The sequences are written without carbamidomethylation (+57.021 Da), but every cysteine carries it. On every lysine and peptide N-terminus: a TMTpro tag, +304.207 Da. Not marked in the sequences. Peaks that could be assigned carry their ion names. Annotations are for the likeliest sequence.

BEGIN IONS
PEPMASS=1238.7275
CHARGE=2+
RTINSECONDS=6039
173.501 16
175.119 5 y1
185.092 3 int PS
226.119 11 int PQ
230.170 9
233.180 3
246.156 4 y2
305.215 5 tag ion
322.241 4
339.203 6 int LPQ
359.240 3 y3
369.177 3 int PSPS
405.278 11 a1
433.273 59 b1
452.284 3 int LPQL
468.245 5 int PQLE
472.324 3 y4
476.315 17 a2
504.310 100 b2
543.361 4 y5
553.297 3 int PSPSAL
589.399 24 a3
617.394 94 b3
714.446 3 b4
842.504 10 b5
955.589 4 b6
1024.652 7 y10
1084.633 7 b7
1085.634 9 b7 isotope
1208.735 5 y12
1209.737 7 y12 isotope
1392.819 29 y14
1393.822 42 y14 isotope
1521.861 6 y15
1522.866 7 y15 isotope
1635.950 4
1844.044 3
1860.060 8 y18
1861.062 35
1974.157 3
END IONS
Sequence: QALPQLEPSPSPSALLALLAR
Match confidence: firm, 99%
PTMs: only the fixed ones; Molecular formula: C106[13C]7H191N27[15N]2O32; Mass error: +0.8 ppm; Explained intensity: 87%; Cleavages seen: 14 of 20; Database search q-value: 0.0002; Source protein: Calmodulin regulated spectrin-associated protein family, member 3 (Camsap3, A0A8I6AHT4); Residues: 90-110; Organism: Rattus norvegicus; Measured neutral mass: 2475.440 Da; Residues the ladder does not order: P8-S9, P10-S11, P12-L16

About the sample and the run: The sample was taken from Rattus norvegicus. Recorded for this sample: material: whole brain. The digesting enzyme was trypsin. Which instrument and fragmentation? Orbitrap Fusion and HCD.